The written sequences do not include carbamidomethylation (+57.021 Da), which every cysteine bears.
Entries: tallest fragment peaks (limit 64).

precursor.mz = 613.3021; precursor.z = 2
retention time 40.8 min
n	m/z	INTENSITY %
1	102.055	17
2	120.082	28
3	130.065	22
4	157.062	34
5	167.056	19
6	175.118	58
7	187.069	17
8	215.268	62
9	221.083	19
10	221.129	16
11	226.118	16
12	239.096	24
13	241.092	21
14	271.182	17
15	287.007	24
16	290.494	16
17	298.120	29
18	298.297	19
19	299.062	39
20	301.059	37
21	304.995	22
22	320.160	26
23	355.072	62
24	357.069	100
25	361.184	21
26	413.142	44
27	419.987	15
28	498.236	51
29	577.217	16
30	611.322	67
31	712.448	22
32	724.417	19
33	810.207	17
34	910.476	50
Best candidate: EWDALLHADR, probability 99%
Modified residues: none | Calculated monoisotopic mass: 1224.5887 Da | Precursor error: +0.7 ppm | Explained intensity: 33% | Cleavages seen: 6 of 9 | Species: Mycobacterium tuberculosis | Neutral mass: 1224.590 Da | Order not fixed by the main ion series: E1-W2, D3-A4, A8-D9
Peaks accounted for: 175.12: y1; 361.18: y3; 498.24: y4; 611.32: y5; 724.42: y6; 910.48: y8; 298.12: b2-18; 413.14: b3-18; 102.06: a1

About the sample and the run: Species: Mycobacterium tuberculosis. Sample conditions: material: cells; medium: Middlebrook 7H9 with OADC; extract: whole-cell lysate, in-gel trypsin digest. Proteins were subjected to digestion with trypsin. Acquired on Q Exactive.